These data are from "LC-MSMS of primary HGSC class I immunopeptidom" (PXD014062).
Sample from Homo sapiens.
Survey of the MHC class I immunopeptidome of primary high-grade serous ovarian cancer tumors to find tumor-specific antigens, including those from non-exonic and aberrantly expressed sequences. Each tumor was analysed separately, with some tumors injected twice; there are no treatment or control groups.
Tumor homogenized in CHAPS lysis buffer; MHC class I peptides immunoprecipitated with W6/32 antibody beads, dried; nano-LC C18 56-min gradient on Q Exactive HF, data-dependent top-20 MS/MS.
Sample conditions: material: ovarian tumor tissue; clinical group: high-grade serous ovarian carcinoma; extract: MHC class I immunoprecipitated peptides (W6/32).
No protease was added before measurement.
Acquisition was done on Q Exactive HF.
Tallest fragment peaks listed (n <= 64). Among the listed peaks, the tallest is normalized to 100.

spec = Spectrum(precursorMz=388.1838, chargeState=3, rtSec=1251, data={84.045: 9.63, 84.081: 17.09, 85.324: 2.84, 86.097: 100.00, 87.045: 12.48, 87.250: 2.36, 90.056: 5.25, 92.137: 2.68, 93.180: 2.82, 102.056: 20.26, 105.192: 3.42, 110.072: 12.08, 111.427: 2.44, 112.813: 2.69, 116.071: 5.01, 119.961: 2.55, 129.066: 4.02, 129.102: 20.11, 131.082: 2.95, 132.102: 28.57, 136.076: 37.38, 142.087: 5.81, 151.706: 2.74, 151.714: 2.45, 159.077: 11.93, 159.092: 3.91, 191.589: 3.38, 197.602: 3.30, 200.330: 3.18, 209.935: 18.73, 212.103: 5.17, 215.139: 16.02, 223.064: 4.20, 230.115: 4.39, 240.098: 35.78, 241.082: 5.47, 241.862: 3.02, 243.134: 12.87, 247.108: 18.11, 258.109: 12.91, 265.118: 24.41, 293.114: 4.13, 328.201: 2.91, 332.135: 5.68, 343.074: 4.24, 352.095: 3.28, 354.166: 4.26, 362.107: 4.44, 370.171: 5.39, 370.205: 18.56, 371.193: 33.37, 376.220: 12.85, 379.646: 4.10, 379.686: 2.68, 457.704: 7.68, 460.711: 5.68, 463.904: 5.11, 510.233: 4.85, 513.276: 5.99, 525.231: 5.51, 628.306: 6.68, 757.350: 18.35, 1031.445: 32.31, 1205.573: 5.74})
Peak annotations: 90.056 is y1; 376.220 is y4; 513.276 is y5; 628.306 is y6; 757.350 is y7; 460.711 is y8(2+); 525.231 is y9(2+); 243.134 is b2; 230.115 is y3-18; 370.171 is y7-18(2+); 1031.445 is y9-18; 215.139 is a2; 131.082 is internal-SA-28; 159.077 is internal-SA; 265.118 is internal-EY-28; 293.114 is internal-EY; 510.233 is internal-EDHK; 84.045 is imm E-18; 84.081 is imm K-17; 86.097 is imm L/I; 102.056 is imm E; 110.072 is imm H; 136.076 is imm Y
Sequence: LEYEDHKSAA
Estimated probability: 99%
Theoretical neutral mass: 1161.5302 Da
Mass error: -0.6 ppm
Bonds covered: 7 of 9
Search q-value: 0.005
Protein: Heterogeneous nuclear ribonucleoprotein R (HNRNPR, O43390)
Observed mass: 1161.530 Da
Residues the ladder does not order: K7-A9